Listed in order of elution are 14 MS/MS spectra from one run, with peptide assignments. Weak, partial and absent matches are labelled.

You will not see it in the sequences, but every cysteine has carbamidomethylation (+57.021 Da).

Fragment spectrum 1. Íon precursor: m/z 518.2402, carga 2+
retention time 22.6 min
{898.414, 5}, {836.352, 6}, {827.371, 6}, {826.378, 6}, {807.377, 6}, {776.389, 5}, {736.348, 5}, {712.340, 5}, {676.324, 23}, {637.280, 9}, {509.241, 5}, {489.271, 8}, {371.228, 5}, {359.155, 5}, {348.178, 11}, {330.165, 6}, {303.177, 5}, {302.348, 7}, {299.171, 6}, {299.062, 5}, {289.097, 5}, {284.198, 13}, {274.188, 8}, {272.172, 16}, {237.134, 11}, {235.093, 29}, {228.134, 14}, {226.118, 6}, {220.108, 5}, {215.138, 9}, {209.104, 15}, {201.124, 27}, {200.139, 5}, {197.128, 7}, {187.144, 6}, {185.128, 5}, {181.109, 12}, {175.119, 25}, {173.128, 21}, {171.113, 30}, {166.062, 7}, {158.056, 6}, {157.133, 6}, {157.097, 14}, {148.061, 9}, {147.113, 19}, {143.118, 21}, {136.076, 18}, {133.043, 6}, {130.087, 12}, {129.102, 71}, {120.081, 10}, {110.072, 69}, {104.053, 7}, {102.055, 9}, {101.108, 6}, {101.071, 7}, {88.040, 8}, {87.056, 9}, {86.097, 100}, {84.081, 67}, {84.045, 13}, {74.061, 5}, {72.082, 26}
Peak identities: -
Candidate: no peptide assigned

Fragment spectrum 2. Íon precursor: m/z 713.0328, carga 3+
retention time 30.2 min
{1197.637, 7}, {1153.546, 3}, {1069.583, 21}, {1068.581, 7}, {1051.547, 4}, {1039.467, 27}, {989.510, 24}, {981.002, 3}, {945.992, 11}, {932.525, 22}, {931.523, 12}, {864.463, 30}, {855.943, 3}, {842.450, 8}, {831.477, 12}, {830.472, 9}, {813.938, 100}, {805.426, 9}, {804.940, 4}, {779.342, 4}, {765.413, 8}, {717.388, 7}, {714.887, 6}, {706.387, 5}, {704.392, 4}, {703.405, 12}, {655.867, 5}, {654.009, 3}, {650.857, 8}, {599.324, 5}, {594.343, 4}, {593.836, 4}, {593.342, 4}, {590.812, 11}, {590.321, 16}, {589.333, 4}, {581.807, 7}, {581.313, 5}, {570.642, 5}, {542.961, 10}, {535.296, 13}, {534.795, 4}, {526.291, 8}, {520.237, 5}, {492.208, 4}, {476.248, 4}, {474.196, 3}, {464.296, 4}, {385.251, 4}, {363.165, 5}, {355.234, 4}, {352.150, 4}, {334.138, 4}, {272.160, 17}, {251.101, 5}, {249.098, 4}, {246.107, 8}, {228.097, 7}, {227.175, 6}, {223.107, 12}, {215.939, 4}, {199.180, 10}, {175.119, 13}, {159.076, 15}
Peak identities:
175.119,y1
385.251,y3
593.836,y10++
650.857,y11++
714.887,y12++
765.413,y13++
813.938,y14++
864.463,y15++
945.992,y16++
989.510,y17++
159.076,b2
246.107,b3
804.940,y14-H2O++
805.426,y14-NH3++
855.943,y15-NH3++
981.002,y17-NH3++
228.097,b3-H2O
492.208,b5-H2O
223.107,int. SY-CO
251.101,int. SY
334.138,int. SYT-H2O
352.150,int. SYT
594.343,y10++ isotope
Candidate: SASYTPTQNGYSPLQRPIR isolated at M+1 [high, 99%]

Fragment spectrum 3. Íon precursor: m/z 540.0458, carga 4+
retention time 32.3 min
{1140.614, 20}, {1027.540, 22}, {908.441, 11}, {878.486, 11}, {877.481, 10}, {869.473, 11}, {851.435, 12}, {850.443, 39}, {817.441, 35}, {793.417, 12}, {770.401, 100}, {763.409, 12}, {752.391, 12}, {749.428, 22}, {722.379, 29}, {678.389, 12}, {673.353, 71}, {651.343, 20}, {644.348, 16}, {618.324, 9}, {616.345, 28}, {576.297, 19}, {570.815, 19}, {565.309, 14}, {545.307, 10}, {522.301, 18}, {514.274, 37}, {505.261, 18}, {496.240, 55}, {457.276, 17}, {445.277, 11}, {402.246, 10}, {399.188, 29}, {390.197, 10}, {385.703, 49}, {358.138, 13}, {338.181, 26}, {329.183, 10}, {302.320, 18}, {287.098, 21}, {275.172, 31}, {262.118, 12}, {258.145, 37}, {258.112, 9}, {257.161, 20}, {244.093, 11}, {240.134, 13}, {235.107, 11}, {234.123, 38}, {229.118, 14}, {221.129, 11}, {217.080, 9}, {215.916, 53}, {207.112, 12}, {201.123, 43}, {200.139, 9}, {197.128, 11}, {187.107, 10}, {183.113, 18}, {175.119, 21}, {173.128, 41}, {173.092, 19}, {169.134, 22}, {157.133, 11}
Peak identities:
275.172,y2
390.197,y3
576.297,y5
673.353,y6
770.401,y7
385.703,y7++
565.309,y10++
752.391,y14++
850.443,y16++
200.139,b2
329.183,b3
457.276,b4
869.473,b8
1027.540,b10
514.274,b10++
1140.614,b11
570.815,b11++
644.348,b12++
257.161,y2-H2O
258.145,y2-NH3
793.417,y15-NH3++
183.113,b2-NH3
505.261,b10-H2O++
169.134,int. PV-CO
173.128,int. VT-CO
187.107,int. SV
197.128,int. PV
201.123,int. VT
217.080,int. TD
244.093,int. DQ
399.188,int. PSVD
496.240,int. PPSVD
Candidate: KAEKPVTDSAIFVPPSVDQK isolated at M+1 [high, 99%]

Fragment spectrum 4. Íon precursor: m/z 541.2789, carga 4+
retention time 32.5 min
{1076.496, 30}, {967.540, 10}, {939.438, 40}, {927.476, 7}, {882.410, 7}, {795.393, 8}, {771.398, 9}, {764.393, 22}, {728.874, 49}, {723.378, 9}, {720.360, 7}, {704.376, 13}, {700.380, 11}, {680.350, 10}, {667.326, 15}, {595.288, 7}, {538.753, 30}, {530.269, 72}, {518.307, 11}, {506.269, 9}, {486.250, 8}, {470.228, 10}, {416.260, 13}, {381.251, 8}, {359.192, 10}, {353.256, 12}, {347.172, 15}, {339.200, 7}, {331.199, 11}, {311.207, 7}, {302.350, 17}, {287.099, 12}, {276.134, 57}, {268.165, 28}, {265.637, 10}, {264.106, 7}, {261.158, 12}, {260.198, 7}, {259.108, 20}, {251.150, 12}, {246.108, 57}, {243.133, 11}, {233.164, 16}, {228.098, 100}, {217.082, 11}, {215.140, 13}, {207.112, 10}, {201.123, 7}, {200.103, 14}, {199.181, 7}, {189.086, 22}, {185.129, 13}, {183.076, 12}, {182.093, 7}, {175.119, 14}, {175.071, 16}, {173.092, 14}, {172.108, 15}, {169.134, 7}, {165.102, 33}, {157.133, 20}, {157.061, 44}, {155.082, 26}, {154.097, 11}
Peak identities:
175.119,y1
530.269,y5
265.637,y5++
667.326,y6
795.393,y7
882.410,y8
939.438,y9
470.228,y9++
1076.496,y10
538.753,y10++
595.288,y11++
680.350,y13++
728.874,y14++
486.250,y14+++
764.393,y15++
175.071,b2
246.108,b3
359.192,b4
506.269,b5
720.360,y14-NH3++
157.061,b2-H2O
228.098,b3-H2O
331.199,a4
155.082,int. PG
157.133,int. AL-CO
172.108,int. QA-CO
185.129,int. AL
200.103,int. QA
233.164,int. LF-CO
251.150,int. IH
261.158,int. LF
268.165,int. PGL
276.134,int. FQ
339.200,int. APGL
347.172,int. FQA
381.251,int. PGLI
518.307,int. PGLIH
Candidate: SSALFQAPGLIHGSQHPNSGR isolated at M+1 [high, 99%]

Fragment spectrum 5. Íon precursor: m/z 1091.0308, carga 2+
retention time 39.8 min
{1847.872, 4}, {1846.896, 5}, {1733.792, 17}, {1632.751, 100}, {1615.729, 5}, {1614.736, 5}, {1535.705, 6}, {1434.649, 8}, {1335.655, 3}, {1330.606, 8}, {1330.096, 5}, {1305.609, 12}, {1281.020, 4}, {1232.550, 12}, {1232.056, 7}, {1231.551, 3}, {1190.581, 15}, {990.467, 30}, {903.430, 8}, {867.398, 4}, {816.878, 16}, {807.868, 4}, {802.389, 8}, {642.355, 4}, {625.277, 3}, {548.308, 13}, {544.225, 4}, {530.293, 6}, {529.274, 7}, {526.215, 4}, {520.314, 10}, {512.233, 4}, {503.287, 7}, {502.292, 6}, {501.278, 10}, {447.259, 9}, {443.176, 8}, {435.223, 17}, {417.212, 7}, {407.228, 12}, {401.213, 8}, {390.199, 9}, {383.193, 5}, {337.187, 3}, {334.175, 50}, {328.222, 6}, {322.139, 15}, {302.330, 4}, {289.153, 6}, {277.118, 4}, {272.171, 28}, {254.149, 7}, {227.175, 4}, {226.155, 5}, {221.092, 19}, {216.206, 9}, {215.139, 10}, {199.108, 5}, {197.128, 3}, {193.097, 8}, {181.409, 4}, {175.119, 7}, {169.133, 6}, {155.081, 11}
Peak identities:
175.119,y1
272.171,y2
401.213,y3
529.274,y4
642.355,y5
802.389,y6
903.430,y7
1305.609,y11
1434.649,y12
1535.705,y13
1632.751,y14
816.878,y14++
1733.792,y15
867.398,y15++
1846.896,y16
221.092,b2
334.175,b3
447.259,b4
548.308,b5
990.467,b9
1190.581,b11
1614.736,y14-H2O
1615.729,y14-NH3
807.868,y14-H2O++
530.293,b5-H2O
193.097,a2
520.314,a5
197.128,int. LT-H2O
199.108,int. TP
215.139,int. LT
227.175,int. IL
328.222,int. ILT
443.176,int. PTED
544.225,int. PTEDT
Candidate: GYILTPTEDTVSTCIQEPR isolated at M+1 [high, 99%]

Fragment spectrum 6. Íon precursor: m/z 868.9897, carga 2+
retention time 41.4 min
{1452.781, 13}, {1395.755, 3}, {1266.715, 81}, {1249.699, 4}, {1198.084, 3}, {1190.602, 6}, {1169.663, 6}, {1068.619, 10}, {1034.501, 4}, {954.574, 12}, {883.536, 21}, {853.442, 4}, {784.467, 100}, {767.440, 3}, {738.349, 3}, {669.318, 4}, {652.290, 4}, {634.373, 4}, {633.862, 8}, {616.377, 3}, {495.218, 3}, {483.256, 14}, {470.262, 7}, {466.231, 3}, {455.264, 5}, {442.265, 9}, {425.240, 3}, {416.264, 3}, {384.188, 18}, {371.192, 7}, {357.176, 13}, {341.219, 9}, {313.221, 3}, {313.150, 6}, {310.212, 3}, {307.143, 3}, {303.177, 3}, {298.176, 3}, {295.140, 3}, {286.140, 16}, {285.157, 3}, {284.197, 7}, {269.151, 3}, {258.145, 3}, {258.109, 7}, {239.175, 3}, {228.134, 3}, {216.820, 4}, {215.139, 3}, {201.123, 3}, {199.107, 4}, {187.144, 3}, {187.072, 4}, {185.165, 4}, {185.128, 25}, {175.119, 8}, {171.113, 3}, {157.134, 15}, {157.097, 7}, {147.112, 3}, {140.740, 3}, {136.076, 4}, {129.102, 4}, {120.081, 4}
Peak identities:
175.119,y1
303.177,y2
416.264,y3
616.377,y5
784.467,y7
883.536,y8
954.574,y9
1068.619,y10
1169.663,y11
1266.715,y12
633.862,y12++
1395.755,y13
1452.781,y14
185.128,b2
284.197,b3
341.219,b4
470.262,b5
853.442,b9
767.440,y7-NH3
1249.699,y12-NH3
1190.602,b13-NH3
157.134,a2
313.221,a4
442.265,a5
129.102,int. VG-CO
157.097,int. VG
171.113,int. AV
187.072,int. GE
199.107,int. PT
201.123,int. SL
285.157,int. NAV
286.140,int. VGE
295.140,int. PTN-H2O
313.150,int. PTN
384.188,int. PTNA
483.256,int. PTNAV
Candidate: AIVGEPTNAVPASLLQR isolated at M+1 [high, 99%]

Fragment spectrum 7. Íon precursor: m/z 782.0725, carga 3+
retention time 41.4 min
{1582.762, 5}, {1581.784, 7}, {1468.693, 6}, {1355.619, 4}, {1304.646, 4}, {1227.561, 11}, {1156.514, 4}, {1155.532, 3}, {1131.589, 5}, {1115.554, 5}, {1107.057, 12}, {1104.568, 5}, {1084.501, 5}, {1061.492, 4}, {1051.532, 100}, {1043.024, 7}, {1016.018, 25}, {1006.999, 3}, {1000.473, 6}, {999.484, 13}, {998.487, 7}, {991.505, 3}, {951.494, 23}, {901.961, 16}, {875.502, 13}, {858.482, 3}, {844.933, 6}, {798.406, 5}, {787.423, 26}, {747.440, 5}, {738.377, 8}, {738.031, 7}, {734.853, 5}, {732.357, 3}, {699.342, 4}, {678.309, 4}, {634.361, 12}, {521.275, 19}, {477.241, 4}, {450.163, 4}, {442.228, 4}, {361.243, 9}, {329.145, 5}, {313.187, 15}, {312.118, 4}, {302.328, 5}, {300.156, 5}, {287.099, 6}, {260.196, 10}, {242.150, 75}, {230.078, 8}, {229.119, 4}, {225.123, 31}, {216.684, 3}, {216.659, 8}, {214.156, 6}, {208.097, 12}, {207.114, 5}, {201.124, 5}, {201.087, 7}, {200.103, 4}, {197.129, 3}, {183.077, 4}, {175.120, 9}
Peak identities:
260.196,y2
361.243,y3
521.275,y4
634.361,y5
747.440,y6
875.502,y7
1104.568,y9
1304.646,y11
787.423,y13++
844.933,y14++
901.961,y15++
951.494,y16++
1016.018,y17++
1051.532,y18++
1115.554,y19++
242.150,b2
313.187,b3
442.228,b4
1468.693,b13
734.853,b13++
858.482,y7-NH3
1006.999,y17-H2O++
1043.024,y18-NH3++
1107.057,y19-NH3++
225.123,b2-NH3
214.156,a2
183.077,int. AE-H2O
200.103,int. QA
201.087,int. AE
201.124,int. EV-CO
229.119,int. EV
230.078,int. ND
300.156,int. AEV
329.145,int. QAE
Candidate: LQAEVNDLRAENDQLLCTLK isolated at M+1 [high, 99%]

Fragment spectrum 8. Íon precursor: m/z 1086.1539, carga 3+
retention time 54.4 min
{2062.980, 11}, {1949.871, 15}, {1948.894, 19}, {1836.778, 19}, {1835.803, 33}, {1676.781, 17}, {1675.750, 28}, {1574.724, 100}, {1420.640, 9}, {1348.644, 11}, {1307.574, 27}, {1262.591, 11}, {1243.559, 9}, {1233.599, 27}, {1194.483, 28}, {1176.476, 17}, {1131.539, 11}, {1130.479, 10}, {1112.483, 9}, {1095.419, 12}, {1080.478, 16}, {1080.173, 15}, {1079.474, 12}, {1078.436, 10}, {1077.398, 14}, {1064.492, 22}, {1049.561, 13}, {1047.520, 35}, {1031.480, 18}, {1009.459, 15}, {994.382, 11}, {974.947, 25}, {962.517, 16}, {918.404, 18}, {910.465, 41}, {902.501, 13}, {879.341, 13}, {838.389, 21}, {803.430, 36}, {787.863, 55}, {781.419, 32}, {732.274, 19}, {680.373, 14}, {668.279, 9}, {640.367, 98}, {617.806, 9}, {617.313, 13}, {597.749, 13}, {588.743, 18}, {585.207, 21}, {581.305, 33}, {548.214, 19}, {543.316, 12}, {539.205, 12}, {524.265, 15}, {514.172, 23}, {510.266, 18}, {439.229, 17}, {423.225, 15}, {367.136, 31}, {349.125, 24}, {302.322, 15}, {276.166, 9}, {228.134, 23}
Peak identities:
276.166,y2
439.229,y3
510.266,y4
581.305,y5
680.373,y6
781.419,y7
910.465,y8
1047.520,y9
524.265,y9++
1233.599,y10
1348.644,y11
1574.724,y13
787.863,y13++
1675.750,y14
838.389,y14++
1835.803,y15
918.404,y15++
1948.894,y16
974.947,y16++
1031.480,y17++
1131.539,y19++
1262.591,y21++
1009.459,y25+++
367.136,b3
514.172,b4
585.207,b5
732.274,b6
879.341,b7
994.382,b8
1095.419,b9
548.214,b9++
1194.483,b10
597.749,b10++
1307.574,b11
1420.640,b12
349.125,b3-H2O
668.279,b6-CH4SO
1077.398,b9-H2O
539.205,b9-H2O++
1176.476,b10-H2O
588.743,b10-H2O++
1064.492,precursor-CH4SO+++
Candidate: NDHM[Oxidation]AFFDTVILCTPEDWHETVAAYTR isolated at M+1 [high, 99%]

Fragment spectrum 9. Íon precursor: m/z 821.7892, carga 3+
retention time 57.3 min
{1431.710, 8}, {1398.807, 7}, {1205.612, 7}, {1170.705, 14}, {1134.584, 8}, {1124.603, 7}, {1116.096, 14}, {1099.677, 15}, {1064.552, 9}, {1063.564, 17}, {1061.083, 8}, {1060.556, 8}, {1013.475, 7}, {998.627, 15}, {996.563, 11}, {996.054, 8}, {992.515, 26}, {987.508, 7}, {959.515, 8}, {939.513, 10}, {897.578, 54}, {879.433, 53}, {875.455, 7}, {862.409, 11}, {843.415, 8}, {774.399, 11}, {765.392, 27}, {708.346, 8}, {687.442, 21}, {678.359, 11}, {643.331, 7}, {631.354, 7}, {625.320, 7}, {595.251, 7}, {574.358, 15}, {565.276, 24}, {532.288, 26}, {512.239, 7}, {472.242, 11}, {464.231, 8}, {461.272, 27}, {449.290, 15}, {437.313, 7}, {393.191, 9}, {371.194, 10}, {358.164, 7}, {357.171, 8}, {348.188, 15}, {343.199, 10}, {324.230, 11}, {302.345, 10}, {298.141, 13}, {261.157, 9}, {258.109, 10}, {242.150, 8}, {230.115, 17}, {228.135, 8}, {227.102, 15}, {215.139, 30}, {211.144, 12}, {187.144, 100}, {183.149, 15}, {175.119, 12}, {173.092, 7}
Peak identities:
261.157,y2
348.188,y3
461.272,y4
574.358,y5
687.442,y6
897.578,y8
449.290,y8++
998.627,y9
1099.677,y10
1170.705,y11
1398.807,y13
939.513,y17++
996.054,y18++
1124.603,y20++
215.139,b2
343.199,b3
472.242,b4
1064.552,b9
1116.096,y20-NH3++
774.399,b14-H2O++
187.144,a2
173.092,int. AT
183.149,int. PI-CO
211.144,int. PI
230.115,int. QE-CO
242.150,int. LQ
258.109,int. QE
324.230,int. PIL
371.194,int. LQE
437.313,int. PILI
996.563,y18++ isotope
Candidate: TLQELLDNHDLATTPILILSNK isolated at M+1 [high, 99%]

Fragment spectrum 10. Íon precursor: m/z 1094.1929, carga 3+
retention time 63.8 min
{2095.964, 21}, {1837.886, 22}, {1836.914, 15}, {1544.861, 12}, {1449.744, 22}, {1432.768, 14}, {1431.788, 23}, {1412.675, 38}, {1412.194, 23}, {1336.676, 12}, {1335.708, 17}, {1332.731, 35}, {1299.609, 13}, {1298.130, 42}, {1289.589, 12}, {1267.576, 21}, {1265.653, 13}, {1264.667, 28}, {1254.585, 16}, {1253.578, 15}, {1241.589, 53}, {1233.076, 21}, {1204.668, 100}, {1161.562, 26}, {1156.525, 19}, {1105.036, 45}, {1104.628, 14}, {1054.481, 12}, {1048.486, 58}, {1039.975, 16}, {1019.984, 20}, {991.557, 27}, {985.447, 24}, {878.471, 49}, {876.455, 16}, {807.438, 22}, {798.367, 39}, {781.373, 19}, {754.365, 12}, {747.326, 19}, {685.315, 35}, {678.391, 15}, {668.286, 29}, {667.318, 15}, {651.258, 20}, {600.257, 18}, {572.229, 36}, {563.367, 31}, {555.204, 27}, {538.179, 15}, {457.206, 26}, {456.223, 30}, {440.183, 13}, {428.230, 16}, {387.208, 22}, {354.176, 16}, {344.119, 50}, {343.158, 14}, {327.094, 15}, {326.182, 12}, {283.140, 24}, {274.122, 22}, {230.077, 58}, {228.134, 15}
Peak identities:
563.367,y4
678.391,y5
807.438,y6
878.471,y7
991.557,y8
1104.628,y9
1264.667,y10
1335.708,y11
1449.744,y12
876.455,y15++
1019.984,y18++
2095.964,y19
1048.486,y19++
1105.036,y20++
1161.562,y21++
1241.589,y22++
1298.130,y23++
1412.194,y25++
230.077,b2
344.119,b3
457.206,b4
572.229,b5
685.315,b6
1039.975,y19-NH3++
1233.076,y22-NH3++
327.094,b3-NH3
440.183,b4-NH3
555.204,b5-NH3
667.318,b6-H2O
668.286,b6-NH3
781.373,b7-NH3
1054.481,b9-NH3
228.134,int. NL
274.122,int. IC
343.158,int. NLD
387.208,int. IIC
Candidate: DNNLDIICIIGGDDSNTNACLLAEDFLKR isolated at M+1 [high, 99%]

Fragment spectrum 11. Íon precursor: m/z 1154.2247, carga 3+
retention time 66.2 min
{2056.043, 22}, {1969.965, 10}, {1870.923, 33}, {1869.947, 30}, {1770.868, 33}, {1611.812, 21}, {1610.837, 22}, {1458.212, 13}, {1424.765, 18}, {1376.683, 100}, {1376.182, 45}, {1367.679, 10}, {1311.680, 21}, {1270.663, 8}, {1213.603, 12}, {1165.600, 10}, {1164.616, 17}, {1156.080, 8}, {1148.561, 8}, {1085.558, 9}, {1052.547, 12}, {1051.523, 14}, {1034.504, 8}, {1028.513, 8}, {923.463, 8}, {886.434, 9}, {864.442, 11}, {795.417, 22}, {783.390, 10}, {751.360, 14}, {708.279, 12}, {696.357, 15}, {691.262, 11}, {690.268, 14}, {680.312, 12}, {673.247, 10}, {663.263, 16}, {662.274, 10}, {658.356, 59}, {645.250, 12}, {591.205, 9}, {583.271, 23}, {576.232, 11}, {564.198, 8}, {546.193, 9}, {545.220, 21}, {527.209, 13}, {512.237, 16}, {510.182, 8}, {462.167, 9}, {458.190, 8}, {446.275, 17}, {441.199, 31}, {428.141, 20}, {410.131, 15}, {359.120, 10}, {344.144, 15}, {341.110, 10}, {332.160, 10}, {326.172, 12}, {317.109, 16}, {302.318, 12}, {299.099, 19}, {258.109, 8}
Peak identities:
446.275,y3
658.356,y5
795.417,y6
923.463,y7
1051.523,y8
1164.616,y9
1311.680,y10
1424.765,y11
1610.837,y13
1770.868,y14
1869.947,y15
2056.043,y17
1028.513,y17++
1156.080,y20++
1213.603,y21++
1376.182,y24++
344.144,b3
458.190,b4
545.220,b5
708.279,b6
1034.504,y8-NH3
1367.679,y24-NH3++
527.209,b5-H2O
690.268,b6-H2O
691.262,b6-NH3
258.109,int. DAA
299.099,int. DNS-H2O
317.109,int. DNS
326.172,int. PDL
341.110,int. EDN-H2O
359.120,int. EDN
441.199,int. PDLD
512.237,int. PDLDA
583.271,int. PDLDAA
1376.683,y24++ isotope
Candidate: VEDNSYPDLDAALSVVCGELFLQQHPDWLK isolated at M+2 [high, 99%]

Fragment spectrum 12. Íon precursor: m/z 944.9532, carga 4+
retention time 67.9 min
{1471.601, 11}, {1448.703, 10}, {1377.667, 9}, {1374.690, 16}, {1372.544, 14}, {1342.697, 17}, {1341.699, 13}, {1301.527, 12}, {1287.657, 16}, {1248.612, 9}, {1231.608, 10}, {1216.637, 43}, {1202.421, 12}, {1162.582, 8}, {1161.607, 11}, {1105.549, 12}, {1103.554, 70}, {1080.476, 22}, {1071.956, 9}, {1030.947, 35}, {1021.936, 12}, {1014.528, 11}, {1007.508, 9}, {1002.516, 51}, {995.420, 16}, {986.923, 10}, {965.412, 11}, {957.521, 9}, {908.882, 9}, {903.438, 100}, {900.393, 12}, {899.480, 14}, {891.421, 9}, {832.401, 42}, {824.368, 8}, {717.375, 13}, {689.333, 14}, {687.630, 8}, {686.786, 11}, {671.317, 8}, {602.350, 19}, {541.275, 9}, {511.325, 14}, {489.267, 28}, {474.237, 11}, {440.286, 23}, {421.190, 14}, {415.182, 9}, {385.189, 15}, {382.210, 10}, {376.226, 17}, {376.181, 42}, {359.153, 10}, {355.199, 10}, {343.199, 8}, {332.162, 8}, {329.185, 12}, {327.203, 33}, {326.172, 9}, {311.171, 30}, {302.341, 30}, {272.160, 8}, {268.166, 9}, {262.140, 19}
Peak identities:
262.140,y2
376.181,y3
489.267,y4
602.350,y5
717.375,y6
832.401,y7
903.438,y8
1002.516,y9
1103.554,y10
1216.637,y11
1287.657,y12
1374.690,y13
332.162,b3
474.237,b5
689.333,b7
995.420,b19++
1030.947,b20++
1080.476,b21++
359.153,y3-NH3
385.189,b4-H2O
671.317,b7-H2O
986.923,b19-NH3++
1021.936,b20-H2O++
1071.956,b21-NH3++
272.160,int. SAL
415.182,int. ADDI
Candidate: LMSAASQPDEASHGTEYDVAVLQSALTVADDIINDK isolated at M+2 [medium, 70%] or LMSAASQPDEASHGTEYDVAVLQ[Deamidated]SALTVADDIINDK isolated at M+1 [very low, 25%]

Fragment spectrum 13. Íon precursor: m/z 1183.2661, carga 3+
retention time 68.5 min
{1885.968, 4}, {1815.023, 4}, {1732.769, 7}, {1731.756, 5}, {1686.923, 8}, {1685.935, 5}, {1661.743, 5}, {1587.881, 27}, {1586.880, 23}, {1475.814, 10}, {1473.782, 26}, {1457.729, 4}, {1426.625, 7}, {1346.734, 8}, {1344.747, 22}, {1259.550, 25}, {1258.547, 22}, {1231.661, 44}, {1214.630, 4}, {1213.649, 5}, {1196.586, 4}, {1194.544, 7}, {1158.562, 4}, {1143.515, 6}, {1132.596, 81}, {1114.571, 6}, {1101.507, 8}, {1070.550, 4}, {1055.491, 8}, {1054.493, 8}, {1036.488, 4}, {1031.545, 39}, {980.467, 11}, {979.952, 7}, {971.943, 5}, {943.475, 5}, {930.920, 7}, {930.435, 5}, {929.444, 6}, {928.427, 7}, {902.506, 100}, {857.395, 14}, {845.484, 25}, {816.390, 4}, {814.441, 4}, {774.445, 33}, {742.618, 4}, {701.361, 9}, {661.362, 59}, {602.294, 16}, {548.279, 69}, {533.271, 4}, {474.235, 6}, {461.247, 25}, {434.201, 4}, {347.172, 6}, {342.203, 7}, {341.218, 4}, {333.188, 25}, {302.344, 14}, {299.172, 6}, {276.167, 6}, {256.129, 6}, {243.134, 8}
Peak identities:
276.167,y2
333.188,y3
461.247,y4
548.279,y5
661.362,y6
774.445,y7
845.484,y8
902.506,y9
1031.545,y10
1132.596,y11
1231.661,y12
1344.747,y13
1473.782,y14
1586.880,y15
1685.935,y16
857.395,b8
928.427,b9
1143.515,b11
1258.547,b12
1426.625,b14
1731.756,b17
930.435,b18++
979.952,b19++
1036.488,b20++
1114.571,y11-H2O
1213.649,y12-H2O
1214.630,y12-NH3
1194.544,b12-CH4SO
243.134,int. IE
256.129,int. PAS
299.172,int. AQV
341.218,int. QVI
342.203,int. VIE
347.172,int. FAQ
434.201,int. SFAQ
474.235,int. PASFA
602.294,int. PASFAQ
1259.550,b12 isotope
1587.881,y15 isotope
1732.769,b17 isotope
Candidate: GM[Oxidation]PTAHFVANTDPASFAQVIELVTEGAILSQGTR isolated at M+3 [high, 98%]

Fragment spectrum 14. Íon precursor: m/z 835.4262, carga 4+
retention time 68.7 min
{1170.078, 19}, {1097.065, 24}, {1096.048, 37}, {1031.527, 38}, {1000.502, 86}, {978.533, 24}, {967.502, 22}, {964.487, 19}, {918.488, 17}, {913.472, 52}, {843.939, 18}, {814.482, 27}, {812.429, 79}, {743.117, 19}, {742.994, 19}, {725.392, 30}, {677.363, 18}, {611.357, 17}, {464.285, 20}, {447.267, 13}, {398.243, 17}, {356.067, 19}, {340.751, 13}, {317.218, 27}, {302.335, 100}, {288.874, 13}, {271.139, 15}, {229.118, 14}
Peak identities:
317.218,y3
464.285,y4
611.357,y5
725.392,y6
812.429,y7
913.472,y8
1000.502,y9
814.482,b7
843.939,b15++
1031.527,b18++
1096.048,b19++
229.118,int. LD
Candidate: KSFPIQLYLDAATHTFVEEFSTSNFFGIK isolated at M+1 [fairly high, 90%]

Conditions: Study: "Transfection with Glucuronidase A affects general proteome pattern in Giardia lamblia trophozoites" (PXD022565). The sample comes from Giardia duodenalis assemblage B. The sample: strain: WBC6; material: trophozoites; genotype: wild type (untransfected); medium: modified TYI-S-33. Proteins were digested with trypsin. Mass spectrometer: Q Exactive HF. Fragmentation method: HCD.